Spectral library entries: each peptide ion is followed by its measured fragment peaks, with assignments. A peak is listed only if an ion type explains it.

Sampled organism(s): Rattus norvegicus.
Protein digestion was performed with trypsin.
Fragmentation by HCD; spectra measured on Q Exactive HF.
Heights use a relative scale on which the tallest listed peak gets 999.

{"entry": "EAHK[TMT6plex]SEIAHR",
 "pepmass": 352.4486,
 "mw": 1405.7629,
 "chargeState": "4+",
 "mass": [102.056,110.072,112.088,156.593,157.109,158.093,175.119,189.087,192.112,209.104,217.082,230.171,294.170,312.178,348.207,366.189,383.215,391.722,447.237,456.243,496.301,712.375],
 "relInt": [56,999,124,213,47,99,843,60,108,89,106,345,66,611,267,54,667,129,90,224,124,136],
 "ann": ["a1","Imm-H","Imm-R-NH3","y2 2+","y1-H2O","y1-NH3","y1","int SE-CO","y3 2+","int AH","int SE","intact tag","y2-H2O","y2","b4 2+","y3-NH3","y3","b5 2+","b6-H2O 2+","b6 2+","y4","y6"]}
Confidence in the match: high

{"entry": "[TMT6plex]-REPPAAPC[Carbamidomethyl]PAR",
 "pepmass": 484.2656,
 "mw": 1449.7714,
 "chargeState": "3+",
 "mass": [112.087,158.092,175.119,193.639,230.171,258.161,300.651,326.184,343.211,386.269,390.734,426.252,468.740,498.285,503.239,515.315,554.791,555.292,600.293,638.838,671.332,742.364,763.431,851.492,936.478],
 "relInt": [164,155,999,102,515,340,313,89,230,82,175,297,93,244,83,90,204,223,612,137,175,121,117,119,298],
 "ann": ["Imm-R-NH3","y1-NH3","y1","b1 2+","intact tag","b2 2+","y5 2+","y3-NH3","y3","b1","b5 2+","b6 2+","y9 2+","b2-NH3","y4","b2","b8 2+","b8 2+ isotope","y5","b10 2+","y6","y7","b5-NH3","b6","y9"]}
Confidence in the match: high

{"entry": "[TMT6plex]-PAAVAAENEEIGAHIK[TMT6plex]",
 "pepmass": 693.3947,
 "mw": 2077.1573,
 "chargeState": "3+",
 "mass": [102.056,110.072,226.082,230.171,244.092,266.124,313.713,349.231,373.134,376.276,377.742,398.259,434.288,469.298,489.361,498.804,568.367,626.421,639.406,687.714,697.458,710.441,754.479,795.409,839.485,867.566,953.531,996.614,1082.574,1211.615,1324.681,1381.731,1452.751],
 "relInt": [235,495,87,535,203,90,458,93,79,999,240,141,266,183,772,76,434,575,475,122,153,487,919,101,462,247,180,72,160,413,95,90,101],
 "ann": ["Imm-E","Imm-H","int EN-H2O","intact tag","int EN","int GAH","y3 2+","y4 2+","int ENE","y1","y5 2+","b2","y6 2+","b3","y2","y7 2+","b4","y3","b5","parent-NH3 3+","y4","b6","y5","b14 2+","b7","y6","b8","y7","b9","b10","b11","b12","b13"]}
Confidence in the match: high

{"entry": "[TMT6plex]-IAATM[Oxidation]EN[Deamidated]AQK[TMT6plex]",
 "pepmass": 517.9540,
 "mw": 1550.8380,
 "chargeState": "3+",
 "mass": [101.072,102.055,230.171,244.158,249.092,252.671,277.086,315.262,343.255,376.276,414.293,485.332,487.309,504.336,568.366,575.374,586.377,672.389,690.399,733.413,798.458,801.434,819.443,862.458],
 "relInt": [111,189,470,104,46,41,58,59,117,999,199,362,256,702,541,327,447,40,283,145,52,68,89,80],
 "ann": ["Imm-Q","Imm-E","intact tag","y2-NH3 2+","int TM[Oxidation]","y2 2+","int M[Oxidation]E","a1","b1","y1","b2","b3","y2-NH3","y2","b4-H2O","y3","b4","y4-H2O","y4","b5","b6-CH4SO","y5-H2O","y5","b6"]}
Confidence in the match: high

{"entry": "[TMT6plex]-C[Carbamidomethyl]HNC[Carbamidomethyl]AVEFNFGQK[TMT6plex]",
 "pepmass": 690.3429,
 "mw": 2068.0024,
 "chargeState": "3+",
 "mass": [120.081,133.043,229.118,230.171,234.124,262.119,321.156,376.276,390.201,401.171,428.177,436.690,486.224,487.309,504.335,527.260,550.745,561.357,624.280,641.304,708.425,801.336,805.444,822.468,844.374,872.372,943.447,952.511,969.538,971.433,1081.558,1098.580,1100.481,1197.647],
 "relInt": [216,42,41,234,61,90,168,457,52,748,62,999,364,51,197,156,571,813,91,123,391,77,79,281,44,177,38,69,172,157,82,142,124,41],
 "ann": ["Imm-F","Imm-C(cam)","int VE","intact tag","int FN-CO","int FN","b3 2+","y1","b1","b4 2+","b5-NH3 2+","b5 2+","b6 2+","y2-NH3","y2","b2","b7 2+","y3","b8 2+","b3","y4","b4","y5-NH3","y5","a5","b5","a6","y6-NH3","y6","b6","y7-NH3","y7","b7","y8"]}
Confidence in the match: high